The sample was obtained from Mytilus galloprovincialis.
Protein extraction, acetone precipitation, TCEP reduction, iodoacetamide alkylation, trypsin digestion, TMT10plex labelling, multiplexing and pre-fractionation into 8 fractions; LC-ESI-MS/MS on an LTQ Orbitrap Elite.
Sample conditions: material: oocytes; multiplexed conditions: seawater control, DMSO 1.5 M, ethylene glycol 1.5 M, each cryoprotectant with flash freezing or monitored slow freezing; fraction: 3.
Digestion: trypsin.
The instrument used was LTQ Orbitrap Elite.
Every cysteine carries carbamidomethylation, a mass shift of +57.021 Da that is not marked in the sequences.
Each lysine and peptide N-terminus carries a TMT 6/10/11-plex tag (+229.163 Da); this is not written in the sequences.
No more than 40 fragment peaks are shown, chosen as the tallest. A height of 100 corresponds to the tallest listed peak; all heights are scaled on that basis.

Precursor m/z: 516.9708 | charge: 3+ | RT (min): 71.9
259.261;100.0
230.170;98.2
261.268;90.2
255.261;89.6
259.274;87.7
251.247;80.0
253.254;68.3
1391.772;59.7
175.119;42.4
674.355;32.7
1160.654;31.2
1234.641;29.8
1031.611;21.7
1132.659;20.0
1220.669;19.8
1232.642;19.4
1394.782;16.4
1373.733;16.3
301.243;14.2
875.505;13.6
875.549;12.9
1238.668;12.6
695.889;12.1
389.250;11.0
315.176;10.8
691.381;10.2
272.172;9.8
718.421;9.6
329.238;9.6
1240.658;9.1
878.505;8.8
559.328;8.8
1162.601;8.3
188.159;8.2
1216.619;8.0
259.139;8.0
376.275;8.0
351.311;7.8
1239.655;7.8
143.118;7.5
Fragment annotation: 175.119 -> y1, 389.250 -> y3, 875.549 -> y5, 1220.669 -> y8, 329.238 -> b1, 559.328 -> b3, 674.355 -> b4, 1031.611 -> b5, 1160.654 -> b6, 259.139 -> y2-NH3, 301.243 -> a1, 1132.659 -> a6, 230.170 -> cleaved tag
Possible identities:
1) VTEDKELTR (0.99)
Calculated mass: 1547.8925 Da; Precursor error: -1.2 ppm; Intensity explained: 29%; Backbone bonds with an ion: 6 of 8; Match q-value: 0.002; Taxon: Mytilus galloprovincialis; Neutral mass: 1547.891 Da